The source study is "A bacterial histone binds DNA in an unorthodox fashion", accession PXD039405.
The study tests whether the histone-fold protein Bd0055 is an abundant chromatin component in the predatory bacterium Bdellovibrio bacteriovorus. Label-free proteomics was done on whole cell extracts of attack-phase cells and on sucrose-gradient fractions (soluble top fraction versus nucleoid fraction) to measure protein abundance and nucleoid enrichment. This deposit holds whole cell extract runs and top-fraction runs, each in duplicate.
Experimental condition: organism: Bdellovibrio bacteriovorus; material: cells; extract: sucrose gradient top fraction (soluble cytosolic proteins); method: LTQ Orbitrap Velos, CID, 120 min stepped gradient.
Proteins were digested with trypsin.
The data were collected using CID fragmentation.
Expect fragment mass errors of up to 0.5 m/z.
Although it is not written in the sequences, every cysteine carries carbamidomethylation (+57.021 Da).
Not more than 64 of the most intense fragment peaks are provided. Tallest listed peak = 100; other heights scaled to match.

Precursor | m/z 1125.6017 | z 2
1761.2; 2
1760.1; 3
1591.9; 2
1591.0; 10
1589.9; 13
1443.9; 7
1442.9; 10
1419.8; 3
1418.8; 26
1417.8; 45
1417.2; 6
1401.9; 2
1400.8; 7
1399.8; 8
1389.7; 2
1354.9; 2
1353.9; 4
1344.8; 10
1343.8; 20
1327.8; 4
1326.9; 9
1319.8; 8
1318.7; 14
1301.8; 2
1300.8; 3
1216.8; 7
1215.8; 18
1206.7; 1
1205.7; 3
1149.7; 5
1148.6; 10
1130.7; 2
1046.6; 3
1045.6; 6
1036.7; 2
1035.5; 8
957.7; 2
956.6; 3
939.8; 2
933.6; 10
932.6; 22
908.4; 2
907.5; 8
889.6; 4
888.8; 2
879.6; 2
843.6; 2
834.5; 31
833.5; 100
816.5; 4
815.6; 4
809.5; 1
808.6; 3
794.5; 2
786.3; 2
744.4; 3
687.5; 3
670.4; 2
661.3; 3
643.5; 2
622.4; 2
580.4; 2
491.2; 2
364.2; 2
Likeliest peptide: M[Oxidation]DLDGIFVQIGLVPNSQFLK
Certainty: high
Elemental formula: C103H164N24O30S
Observed mass: 2249.189 Da
Peak labels:
491.2 b4
622.4 y5
661.3 b6
808.6 b7
809.5 b7 isotope
815.6 y7-H2O
816.5 y7-NH3
833.5 y7
834.5 y7 isotope
889.6 b8-H2O
907.5 b8
908.4 b8 isotope
932.6 y8
933.6 y8 isotope
1035.5 b9
1036.7 b9 isotope
1045.6 y9
1046.6 y9 isotope
1148.6 b10
1149.7 b10 isotope
1205.7 b11
1206.7 b11 isotope
1215.8 y11
1216.8 y11 isotope
1300.8 b12-H2O
1318.7 b12
1319.8 b12 isotope
1326.9 y12-NH3
1327.8 y12-NH3 isotope
1343.8 y12
1344.8 y12 isotope
1389.7 a13
1399.8 b13-H2O
1417.8 b13
1418.8 b13 isotope
1442.9 y13
1443.9 y13 isotope
1589.9 y14
1591.0 y14 isotope
1760.1 y16
1761.2 y16 isotope